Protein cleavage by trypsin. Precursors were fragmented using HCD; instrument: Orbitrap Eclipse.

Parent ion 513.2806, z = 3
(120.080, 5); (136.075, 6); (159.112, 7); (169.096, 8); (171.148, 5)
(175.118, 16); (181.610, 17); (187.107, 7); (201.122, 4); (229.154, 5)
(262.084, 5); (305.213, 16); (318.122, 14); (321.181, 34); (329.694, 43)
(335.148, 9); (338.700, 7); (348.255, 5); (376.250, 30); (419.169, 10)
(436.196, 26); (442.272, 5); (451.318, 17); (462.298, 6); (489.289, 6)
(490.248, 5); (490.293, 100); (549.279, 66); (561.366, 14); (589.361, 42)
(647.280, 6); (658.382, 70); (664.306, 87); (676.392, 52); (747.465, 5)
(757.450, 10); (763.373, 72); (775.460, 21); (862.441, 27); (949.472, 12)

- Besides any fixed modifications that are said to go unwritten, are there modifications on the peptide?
  Reportable modification: yes; a TMTpro tag on the N-terminus and carbamidomethylation on C10.

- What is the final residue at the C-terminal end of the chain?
  R, that is, arginine.

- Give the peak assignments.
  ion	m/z
y_1+ +R	175.118
y_2+ +C(cam)	335.148
y_3+ +T	436.196
y_4+ +L	549.279
y_5+ +D	664.306
y_6+ +V	763.373
y_7+ +V	862.441
y_8+ +S	949.472
b_1+ +(tmtpro)-A	376.250
b_2+ +N	490.293
b_3+ +V	589.361
b_4+ +S	676.392
b_5+ +V	775.460
y_2-NH3+	318.122
y_3-NH3+	419.169
y_5-NH3+	647.280
b_4-H2O+	658.382
b_5-H2O+	757.450
a_1+	348.255
a_2+	462.298
a_3+	561.366
a_5+	747.465
int(VS-CO)	159.112
int(VS-H2O)	169.096
int(VS)	187.107
int(TC(cam))	262.084
whole tag	305.213

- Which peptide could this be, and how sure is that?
  (tmtpro)-ANVSVVDLTC(cam)R, very high, 99%

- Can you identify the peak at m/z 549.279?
  You are looking at y_4+ at m/z 549.279, which corresponds to the last 4 residues (LTCR), charge 1+.

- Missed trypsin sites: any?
  None present.

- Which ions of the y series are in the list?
  y1, y2, y3, y4, y5, y6, y7 and y8.

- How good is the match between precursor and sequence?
  The theoretical m/z is 513.2824, which gives an error of -3.6 ppm.